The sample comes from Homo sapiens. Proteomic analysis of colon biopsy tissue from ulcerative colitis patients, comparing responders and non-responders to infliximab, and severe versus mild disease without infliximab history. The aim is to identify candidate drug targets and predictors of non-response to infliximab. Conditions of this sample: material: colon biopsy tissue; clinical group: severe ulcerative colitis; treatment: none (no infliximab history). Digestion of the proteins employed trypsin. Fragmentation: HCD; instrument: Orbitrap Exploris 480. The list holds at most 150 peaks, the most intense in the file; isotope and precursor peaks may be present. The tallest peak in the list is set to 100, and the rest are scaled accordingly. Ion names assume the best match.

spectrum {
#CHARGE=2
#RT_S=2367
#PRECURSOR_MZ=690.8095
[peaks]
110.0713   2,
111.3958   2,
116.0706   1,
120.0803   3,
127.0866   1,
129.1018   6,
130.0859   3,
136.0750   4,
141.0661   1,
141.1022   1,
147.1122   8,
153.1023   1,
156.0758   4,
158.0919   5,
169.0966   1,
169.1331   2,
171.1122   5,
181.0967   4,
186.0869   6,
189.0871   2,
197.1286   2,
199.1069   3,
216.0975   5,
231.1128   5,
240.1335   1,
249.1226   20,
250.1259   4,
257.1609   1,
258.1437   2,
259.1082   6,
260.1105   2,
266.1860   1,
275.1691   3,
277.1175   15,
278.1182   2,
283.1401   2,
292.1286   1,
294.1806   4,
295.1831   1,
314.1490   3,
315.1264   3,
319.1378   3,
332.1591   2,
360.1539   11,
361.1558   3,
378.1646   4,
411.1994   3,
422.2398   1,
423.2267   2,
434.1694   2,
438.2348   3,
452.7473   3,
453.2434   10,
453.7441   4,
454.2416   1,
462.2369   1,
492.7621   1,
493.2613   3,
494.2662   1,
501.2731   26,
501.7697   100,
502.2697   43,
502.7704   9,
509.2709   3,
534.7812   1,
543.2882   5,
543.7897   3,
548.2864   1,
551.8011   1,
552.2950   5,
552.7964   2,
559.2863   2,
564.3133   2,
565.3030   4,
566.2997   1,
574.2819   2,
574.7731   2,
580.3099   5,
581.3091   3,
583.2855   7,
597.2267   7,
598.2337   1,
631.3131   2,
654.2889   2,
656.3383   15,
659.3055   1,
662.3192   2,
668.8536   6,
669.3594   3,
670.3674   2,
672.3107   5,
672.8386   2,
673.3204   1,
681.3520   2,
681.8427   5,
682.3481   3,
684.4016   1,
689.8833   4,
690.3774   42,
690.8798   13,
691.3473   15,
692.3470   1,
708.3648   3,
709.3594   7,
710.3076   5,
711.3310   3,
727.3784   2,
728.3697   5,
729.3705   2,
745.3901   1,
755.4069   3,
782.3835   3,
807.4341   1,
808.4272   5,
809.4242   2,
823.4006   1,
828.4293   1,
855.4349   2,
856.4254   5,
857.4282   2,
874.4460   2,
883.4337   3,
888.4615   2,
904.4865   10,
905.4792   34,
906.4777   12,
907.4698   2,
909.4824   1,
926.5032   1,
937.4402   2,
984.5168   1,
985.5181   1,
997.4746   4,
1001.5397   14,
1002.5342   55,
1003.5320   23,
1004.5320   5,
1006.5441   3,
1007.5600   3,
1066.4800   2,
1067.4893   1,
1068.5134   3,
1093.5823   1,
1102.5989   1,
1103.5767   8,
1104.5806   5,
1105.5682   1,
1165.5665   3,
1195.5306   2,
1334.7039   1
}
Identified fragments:
156.0758 y1
319.1378 y2
434.1694 y3
597.2267 y4
710.3076 y5
823.4006 y6
937.4402 y7
1066.4800 y8
1195.5306 y9
186.0869 b2
315.1264 b3
158.0919 a2
110.0713 imm. H
136.0750 imm. Y
598.2337 y4 isotope
1067.4893 y8 isotope
Ranking:
#1 NAEENLIYDYH 90%
PTMs: none
Calculated monoisotopic mass: 1379.5994 Da
Matched intensity: 6%
Source protein: Transcobalamin-1 (TCN1, P20061)
Protein positions: 107-117
Cleavage: one end was not made by the enzyme
Order not fixed by the main ion series: N1-A2